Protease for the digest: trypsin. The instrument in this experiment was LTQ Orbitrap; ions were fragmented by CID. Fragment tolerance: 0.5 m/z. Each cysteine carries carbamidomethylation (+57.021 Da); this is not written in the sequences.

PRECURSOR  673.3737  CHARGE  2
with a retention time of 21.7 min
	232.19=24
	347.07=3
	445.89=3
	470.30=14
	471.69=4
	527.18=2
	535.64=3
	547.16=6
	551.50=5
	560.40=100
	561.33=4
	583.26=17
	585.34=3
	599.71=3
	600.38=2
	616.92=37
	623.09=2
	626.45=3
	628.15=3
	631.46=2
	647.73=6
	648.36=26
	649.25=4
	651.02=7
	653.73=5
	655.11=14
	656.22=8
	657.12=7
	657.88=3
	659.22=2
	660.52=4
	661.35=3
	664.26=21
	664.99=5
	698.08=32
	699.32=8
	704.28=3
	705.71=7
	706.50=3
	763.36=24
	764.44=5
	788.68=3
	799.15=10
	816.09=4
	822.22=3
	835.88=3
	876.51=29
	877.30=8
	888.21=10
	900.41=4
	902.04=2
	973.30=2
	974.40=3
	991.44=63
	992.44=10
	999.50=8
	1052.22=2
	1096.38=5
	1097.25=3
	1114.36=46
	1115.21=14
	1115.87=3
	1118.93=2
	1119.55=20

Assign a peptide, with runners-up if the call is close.
1. ILKDLDTTVDGR, probability 0.99

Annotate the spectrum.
[(232.19, "y2"), (347.07, "y3"), (470.30, "b4"), (547.16, "y5"), (560.40, "y10++"), (583.26, "b5"), (616.92, "y11++"), (648.36, "y6"), (649.25, "y6 isotope"), (664.26, "parent-H2O++"), (763.36, "y7"), (764.44, "y7 isotope"), (876.51, "y8"), (900.41, "b8"), (974.40, "y9-NH3"), (991.44, "y9"), (992.44, "y9 isotope"), (999.50, "b9"), (1114.36, "b10"), (1115.21, "b10 isotope"), (1119.55, "y10")]

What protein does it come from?
Hypoxanthine phosphoribosyltransferase (C8U37_10339, A0A2T5IP94), residues 82 to 93.

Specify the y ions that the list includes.
y2, y3, y5, y6, y7, y8, y9, y10 and y11.

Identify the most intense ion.
Assignment for m/z 560.40: y10++, i.e. the last 10 residues (KDLDTTVDGR), charge 2+.

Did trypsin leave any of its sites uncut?
After K3; 1 in total.